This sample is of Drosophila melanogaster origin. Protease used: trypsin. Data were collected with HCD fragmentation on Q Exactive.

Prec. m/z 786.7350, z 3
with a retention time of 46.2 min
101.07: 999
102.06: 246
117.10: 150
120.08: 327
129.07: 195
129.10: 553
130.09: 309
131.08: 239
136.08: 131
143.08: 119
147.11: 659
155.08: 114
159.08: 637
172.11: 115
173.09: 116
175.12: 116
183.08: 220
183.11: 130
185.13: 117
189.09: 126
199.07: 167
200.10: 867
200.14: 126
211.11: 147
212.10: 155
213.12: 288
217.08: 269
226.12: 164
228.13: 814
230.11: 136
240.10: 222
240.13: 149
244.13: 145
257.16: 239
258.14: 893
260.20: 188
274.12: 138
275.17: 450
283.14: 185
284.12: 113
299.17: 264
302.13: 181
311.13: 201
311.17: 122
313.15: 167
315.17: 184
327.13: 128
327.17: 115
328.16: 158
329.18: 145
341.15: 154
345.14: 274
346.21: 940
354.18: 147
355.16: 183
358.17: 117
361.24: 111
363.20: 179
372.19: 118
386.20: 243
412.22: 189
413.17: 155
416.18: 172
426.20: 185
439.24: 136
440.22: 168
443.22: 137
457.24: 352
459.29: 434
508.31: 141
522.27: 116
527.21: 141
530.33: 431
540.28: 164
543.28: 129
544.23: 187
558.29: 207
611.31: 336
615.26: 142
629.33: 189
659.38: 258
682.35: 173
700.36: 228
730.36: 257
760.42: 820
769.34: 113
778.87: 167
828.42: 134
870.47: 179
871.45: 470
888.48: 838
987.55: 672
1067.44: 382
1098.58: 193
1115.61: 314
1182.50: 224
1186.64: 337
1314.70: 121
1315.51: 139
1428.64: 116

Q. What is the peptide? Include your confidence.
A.
* SAVQATAAQSEQAQVQTEALAQK [99%]

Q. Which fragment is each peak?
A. 101.07 (Q immonium); 102.06 (E immonium); 129.10 (y1-H2O); 130.09 (y1-NH3); 131.08 (a2); 143.08 (int. AA); 147.11 (y1); 155.08 (int. AT-H2O); 159.08 (b2); 172.11 (int. QA-CO); 173.09 (int. AT); 185.13 (int. AL); 189.09 (int. SE-CO); 199.07 (int. SE-H2O); 200.10 (int. QA); 200.14 (int. VQ-CO); 212.10 (int. QT-H2O); 217.08 (int. SE); 226.12 (int. ATA-H2O); 228.13 (int. VQ); 230.11 (int. QT); 240.13 (b3-H2O); 244.13 (int. ATA); 257.16 (y2-H2O); 258.14 (b3); 275.17 (y2); 284.12 (int. TEA-H2O); 299.17 (int. AVQ); 302.13 (int. TEA); 315.17 (int. ATAA); 327.13 (int. QSE-H2O); 328.16 (int. QAQ); 329.18 (y3-NH3); 345.14 (int. QSE); 346.21 (y3); 358.17 (int. AAQS); 372.19 (int. QATA); 386.20 (b4); 416.18 (int. AQSE); 440.22 (b5-NH3); 457.24 (b5); 459.29 (y4); 530.33 (y5); 540.28 (b6-H2O); 558.29 (b6); 611.31 (b7-H2O); 629.33 (b7); 682.35 (b8-H2O); 700.36 (b8); 760.42 (y7); 828.42 (b9); 870.47 (y8-H2O); 871.45 (y8-NH3); 888.48 (y8); 987.55 (y9); 1098.58 (y10-NH3); 1115.61 (y10); 1186.64 (y11); 1314.70 (y12)

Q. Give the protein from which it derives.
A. Aluminum tubes, isoform G (alt, Q960Y8), residues 566 to 588.